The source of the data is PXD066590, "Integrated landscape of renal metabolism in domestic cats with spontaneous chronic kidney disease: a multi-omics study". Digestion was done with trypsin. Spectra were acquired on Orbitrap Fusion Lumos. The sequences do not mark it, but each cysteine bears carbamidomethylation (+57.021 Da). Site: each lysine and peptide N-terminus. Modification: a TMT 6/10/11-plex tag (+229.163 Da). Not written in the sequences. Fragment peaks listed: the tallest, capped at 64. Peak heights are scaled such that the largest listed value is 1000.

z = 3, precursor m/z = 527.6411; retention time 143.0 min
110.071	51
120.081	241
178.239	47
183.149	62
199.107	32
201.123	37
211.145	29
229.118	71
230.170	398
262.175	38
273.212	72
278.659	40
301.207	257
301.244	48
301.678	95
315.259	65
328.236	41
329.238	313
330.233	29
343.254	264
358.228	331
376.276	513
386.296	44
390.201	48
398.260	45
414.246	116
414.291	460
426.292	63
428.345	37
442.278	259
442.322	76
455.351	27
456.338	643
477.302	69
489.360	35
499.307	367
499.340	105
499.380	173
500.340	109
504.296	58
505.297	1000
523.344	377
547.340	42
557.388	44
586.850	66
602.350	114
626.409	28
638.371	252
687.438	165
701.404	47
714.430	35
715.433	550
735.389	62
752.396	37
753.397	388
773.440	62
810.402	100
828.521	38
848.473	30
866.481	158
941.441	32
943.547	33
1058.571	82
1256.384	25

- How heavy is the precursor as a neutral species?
  Evaluating 3 × (m/z − 1.00728) gives 1579.901 Da.

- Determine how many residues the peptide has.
  It contains 9 residues.

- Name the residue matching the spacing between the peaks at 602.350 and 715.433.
  Between the peaks lies a gap of 113.083, matching leucine or isoleucine (L/I), for which the residue mass is 113.084.

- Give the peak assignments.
  y1 at 376.28 | y2 at 523.34 | y2^2 at 262.18 | y3 at 638.37 | y4 at 753.40 | y5 at 866.48 | b1 at 358.23 | b2 at 505.30 | b3 at 602.35 | b4 at 715.43 | b5 at 828.52 | b6 at 943.55 | b7 at 1058.57 | y4-H2O at 735.39 | y5-H2O at 848.47 | a1 at 330.23 | a2 at 477.30 | a4 at 687.44 | int. PI-CO at 183.15 | int. LD-CO at 201.12 | int. PI at 211.15 | int. LD at 229.12 | immonium F at 120.08 | cleaved tag at 230.17

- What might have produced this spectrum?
  QFPILDDFK
Conf.: secure, 99%

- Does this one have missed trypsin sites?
  No missed cleavages.

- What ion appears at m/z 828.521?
  The ion at m/z 828.521 is b5, corresponding to the first 5 residues (QFPIL), charge 1+.